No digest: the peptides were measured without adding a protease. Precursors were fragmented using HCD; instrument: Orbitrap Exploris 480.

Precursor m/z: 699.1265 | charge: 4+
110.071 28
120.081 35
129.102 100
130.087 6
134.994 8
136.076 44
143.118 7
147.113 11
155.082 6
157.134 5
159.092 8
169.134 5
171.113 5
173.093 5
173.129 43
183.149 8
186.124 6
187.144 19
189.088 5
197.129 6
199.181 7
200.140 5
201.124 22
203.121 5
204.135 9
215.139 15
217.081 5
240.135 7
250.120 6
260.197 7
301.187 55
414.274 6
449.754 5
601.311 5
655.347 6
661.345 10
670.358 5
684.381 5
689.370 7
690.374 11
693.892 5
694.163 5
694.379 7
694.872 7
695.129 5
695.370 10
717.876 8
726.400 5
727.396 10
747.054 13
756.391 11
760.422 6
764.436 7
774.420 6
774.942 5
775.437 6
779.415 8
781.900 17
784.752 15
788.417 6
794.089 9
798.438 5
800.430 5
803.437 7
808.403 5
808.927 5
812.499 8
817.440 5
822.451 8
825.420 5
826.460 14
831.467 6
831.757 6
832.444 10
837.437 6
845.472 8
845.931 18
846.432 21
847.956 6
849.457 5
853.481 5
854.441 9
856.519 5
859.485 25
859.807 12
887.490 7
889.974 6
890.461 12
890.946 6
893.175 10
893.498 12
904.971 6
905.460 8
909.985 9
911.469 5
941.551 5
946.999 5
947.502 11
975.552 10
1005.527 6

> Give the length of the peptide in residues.
It has 23 residues.

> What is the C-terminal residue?
K, that is, lysine.

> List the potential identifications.
RISKEEAMRWFQQKYDGIILPGK (confidence 99%)

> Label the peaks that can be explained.
mz,ion
129.102,y(1)-H2O
301.187,y(3)
136.076,Imm-Y
120.081,Imm-F
846.432,b(13)²⁺ 13C
845.931,b(13)²⁺
781.900,b(12)²⁺
756.391,b(18)³⁺
147.113,y(1)
975.552,y(9)
727.396,y(18)³⁺
661.345,b(15)³⁺
909.985,b(14)²⁺
794.089,b(19)³⁺
204.135,y(2)
159.092,Imm-W
717.876,b(11)²⁺
812.499,y(8)
694.872,prec-NH3⁴⁺
186.124,y(2)-H2O
831.757,b(20)³⁺
414.274,y(4)
837.437,b(13)-NH3²⁺
130.087,y(1)-NH3
684.381,y(17)³⁺
695.129,prec-NH3⁴⁺ 13C

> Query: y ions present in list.
y1, y2, y3, y4, y8, y9, y17 and y18.

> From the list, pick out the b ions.
b11, b12, b13, b14, b15, b18, b19 and b20.